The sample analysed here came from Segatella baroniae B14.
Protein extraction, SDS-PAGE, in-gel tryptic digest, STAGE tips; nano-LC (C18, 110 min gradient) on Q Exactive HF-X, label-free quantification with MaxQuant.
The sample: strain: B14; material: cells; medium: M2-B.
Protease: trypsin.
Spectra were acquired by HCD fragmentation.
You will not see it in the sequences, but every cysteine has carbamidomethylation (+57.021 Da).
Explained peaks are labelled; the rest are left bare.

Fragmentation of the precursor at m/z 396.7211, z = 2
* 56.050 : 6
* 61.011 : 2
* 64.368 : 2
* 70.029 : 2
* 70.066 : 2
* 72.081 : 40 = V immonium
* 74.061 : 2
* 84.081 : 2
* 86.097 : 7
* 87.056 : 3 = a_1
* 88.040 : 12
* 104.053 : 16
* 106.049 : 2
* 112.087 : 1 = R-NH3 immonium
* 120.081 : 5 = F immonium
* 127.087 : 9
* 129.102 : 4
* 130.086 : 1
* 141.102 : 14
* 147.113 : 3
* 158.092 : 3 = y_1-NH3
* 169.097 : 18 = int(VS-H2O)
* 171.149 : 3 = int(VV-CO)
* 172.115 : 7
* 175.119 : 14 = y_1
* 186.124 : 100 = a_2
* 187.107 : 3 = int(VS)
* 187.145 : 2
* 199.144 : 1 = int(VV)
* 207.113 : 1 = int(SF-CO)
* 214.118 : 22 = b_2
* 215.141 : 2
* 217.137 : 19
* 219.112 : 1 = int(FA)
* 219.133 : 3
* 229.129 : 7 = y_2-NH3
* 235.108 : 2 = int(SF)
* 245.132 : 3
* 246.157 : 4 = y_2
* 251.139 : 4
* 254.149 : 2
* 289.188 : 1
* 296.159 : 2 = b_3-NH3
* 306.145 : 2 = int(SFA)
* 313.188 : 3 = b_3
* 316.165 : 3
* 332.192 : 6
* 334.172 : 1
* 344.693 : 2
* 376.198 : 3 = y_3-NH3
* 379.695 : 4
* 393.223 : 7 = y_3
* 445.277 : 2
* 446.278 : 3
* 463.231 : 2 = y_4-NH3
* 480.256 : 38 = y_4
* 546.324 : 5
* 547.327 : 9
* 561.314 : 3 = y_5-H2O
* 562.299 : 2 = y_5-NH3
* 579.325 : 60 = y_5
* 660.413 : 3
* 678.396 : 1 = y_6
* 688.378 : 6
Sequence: NVVSFAR 99%
Chemical formula: C35H57N11O10
Calculated mass: 791.4290 Da
Mass error: -1.7 ppm
Intensity explained: 67%
Backbone bonds with an ion: 6 of 6
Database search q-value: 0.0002
From protein: Dipeptidase (PBR_2039, D8DWK5)
Position in protein: 198-204
Residues the ladder does not order: none